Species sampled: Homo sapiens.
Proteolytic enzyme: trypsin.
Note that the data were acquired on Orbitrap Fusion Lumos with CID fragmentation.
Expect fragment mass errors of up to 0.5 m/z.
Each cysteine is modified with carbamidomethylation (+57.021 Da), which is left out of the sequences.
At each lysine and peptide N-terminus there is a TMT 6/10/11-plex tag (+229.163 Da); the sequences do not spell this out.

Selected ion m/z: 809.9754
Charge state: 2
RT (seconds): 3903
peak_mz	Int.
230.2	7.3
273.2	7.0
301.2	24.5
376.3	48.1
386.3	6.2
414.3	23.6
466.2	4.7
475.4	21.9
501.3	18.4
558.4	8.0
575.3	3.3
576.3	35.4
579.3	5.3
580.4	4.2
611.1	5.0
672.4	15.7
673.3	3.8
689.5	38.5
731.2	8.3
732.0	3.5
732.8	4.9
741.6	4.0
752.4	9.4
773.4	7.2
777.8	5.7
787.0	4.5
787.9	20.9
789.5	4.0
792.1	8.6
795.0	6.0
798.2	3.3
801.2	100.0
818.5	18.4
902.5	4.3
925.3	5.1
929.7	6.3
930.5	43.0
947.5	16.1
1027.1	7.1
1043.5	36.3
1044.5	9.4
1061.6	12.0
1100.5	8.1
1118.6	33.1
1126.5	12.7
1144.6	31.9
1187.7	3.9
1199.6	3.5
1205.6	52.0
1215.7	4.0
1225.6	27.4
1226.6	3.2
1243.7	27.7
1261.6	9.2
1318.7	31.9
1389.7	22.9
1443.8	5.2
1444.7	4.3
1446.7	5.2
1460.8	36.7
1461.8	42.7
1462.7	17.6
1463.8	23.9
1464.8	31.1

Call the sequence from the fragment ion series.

Precursor (2+) at m/z 809.9754: neutral mass 1617.936 Da.

Start at 19.018 (water plus a proton) and follow the y series from the C-terminus:
y1 376.3: +357.3 = K(+229.16)
y2 475.4: +99.1 = V
y3 576.3: +100.9 = T
y4 689.5: +113.2 = L/I
y5 818.5: +129.0 = E
y6 947.5: +129.0 = E
y7 1061.6: +114.1 = N
y8 1118.6: +57.0 = G
y9 1205.6: +87.0 = S
y10 1318.7: +113.1 = L/I
MH+ minus the last y ion: 300.2 = A with the terminal +229.16

b series, reading in from the N-terminus, initial value a proton (1.007):
b1 301.2: +300.2 = A with the terminal +229.16
b2 414.3: +113.1 = L/I
b3 501.3: +87.0 = S
b5 672.4: +171.1 = a gap that fits G + N (order open)
b7 930.5: +258.1 = a gap consistent with E + E
b8 1043.5: +113.0 = L/I
b9 1144.6: +101.1 = T
b10 1243.7: +99.1 = V
Delta (MH+ - H2O - last b): 357.2 = K(+229.16)

The assignment is ALSGNEELTVK, and calculation gives its mass as 1617.934 Da. Note that the steps do not separate L from I.

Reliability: 99%
Interpreted peaks:
m/z 273.2: a1
m/z 301.2: b1
m/z 376.3: y1
m/z 386.3: a2
m/z 414.3: b2
m/z 475.4: y2
m/z 501.3: b3
m/z 576.3: y3
m/z 672.4: b5
m/z 673.3: b5 isotope
m/z 689.5: y4
m/z 773.4: a6
m/z 801.2: prec-H2O++
m/z 818.5: y5
m/z 902.5: a7
m/z 929.7: y6-H2O
m/z 930.5: b7
m/z 947.5: y6
m/z 1043.5: b8
m/z 1061.6: y7
m/z 1100.5: y8-H2O
m/z 1118.6: y8
m/z 1126.5: b9-H2O
m/z 1144.6: b9
m/z 1187.7: y9-H2O
m/z 1205.6: y9
m/z 1215.7: a10
m/z 1225.6: b10-H2O
m/z 1243.7: b10
m/z 1318.7: y10